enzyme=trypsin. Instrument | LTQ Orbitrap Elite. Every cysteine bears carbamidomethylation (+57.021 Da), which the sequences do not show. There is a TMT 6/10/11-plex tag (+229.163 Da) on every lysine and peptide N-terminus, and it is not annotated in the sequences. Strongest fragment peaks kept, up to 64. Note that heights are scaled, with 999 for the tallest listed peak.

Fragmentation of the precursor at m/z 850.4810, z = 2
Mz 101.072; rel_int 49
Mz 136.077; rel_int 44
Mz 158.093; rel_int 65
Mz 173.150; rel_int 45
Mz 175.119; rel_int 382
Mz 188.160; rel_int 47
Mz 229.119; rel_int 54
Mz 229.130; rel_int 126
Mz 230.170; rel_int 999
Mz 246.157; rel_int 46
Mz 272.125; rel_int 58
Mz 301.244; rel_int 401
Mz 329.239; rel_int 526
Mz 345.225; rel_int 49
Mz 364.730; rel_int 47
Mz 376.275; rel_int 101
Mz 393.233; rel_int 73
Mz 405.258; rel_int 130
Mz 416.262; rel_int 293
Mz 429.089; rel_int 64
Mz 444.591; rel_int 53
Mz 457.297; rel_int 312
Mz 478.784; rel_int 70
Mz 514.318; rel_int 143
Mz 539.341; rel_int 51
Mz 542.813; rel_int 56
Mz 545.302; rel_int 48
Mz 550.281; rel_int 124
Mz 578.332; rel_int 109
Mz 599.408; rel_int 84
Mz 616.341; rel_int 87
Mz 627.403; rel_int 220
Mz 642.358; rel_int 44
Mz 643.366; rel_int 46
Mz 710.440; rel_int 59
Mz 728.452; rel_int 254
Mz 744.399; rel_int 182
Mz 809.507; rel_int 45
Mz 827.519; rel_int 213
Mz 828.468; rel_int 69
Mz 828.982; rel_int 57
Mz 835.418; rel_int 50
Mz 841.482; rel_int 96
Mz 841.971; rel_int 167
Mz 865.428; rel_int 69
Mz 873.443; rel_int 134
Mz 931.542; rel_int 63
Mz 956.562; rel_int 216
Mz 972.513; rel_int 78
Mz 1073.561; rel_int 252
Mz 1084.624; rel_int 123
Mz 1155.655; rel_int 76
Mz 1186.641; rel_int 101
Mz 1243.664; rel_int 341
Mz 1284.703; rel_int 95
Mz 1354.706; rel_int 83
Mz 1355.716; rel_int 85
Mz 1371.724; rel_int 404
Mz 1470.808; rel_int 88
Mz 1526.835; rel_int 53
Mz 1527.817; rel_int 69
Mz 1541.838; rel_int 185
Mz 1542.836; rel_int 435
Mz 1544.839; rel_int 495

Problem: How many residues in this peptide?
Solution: Residue count: 14.

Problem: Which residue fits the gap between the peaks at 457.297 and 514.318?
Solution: Between the peaks lies a gap of 57.021, matching glycine (G), for which the residue mass is 57.021.

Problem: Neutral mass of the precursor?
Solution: The m/z less the proton mass (1.00728), all multiplied by 2, is 1698.947 Da.

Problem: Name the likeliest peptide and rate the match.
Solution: VQGLTVEQAEAVAR [0.99]

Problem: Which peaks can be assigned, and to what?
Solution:
* 101.07 = imm Q
* 158.09 = y1-NH3
* 175.12 = y1
* 229.12 = internal-VE
* 229.13 = y2-NH3
* 230.17 = cleaved tag
* 246.16 = y2
* 272.13 = internal-AEA
* 301.24 = a1
* 329.24 = b1
* 345.23 = y3
* 416.26 = y4
* 457.30 = b2
* 514.32 = b3
* 545.30 = y5
* 599.41 = a4
* 616.34 = y6
* 627.40 = b4
* 710.44 = b5-H2O
* 728.45 = b5
* 744.40 = y7
* 809.51 = b6-H2O
* 827.52 = b6
* 841.48 = parent-H2O++
* 841.97 = parent-NH3++
* 873.44 = y8
* 956.56 = b7
* 972.51 = y9
* 1073.56 = y10
* 1084.62 = b8
* 1155.66 = b9
* 1186.64 = y11
* 1243.66 = y12
* 1284.70 = b10
* 1354.71 = y13-NH3
* 1355.72 = y13-NH3 13C
* 1371.72 = y13

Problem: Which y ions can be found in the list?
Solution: y1, y2, y3, y4, y5, y6, y7, y8, y9, y10, y11, y12 and y13.

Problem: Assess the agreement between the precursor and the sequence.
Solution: +0.4 ppm, based on a calculated m/z of 850.4806.

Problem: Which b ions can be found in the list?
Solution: b1, b2, b3, b4, b5, b6, b7, b8, b9 and b10.

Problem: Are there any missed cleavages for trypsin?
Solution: There are none.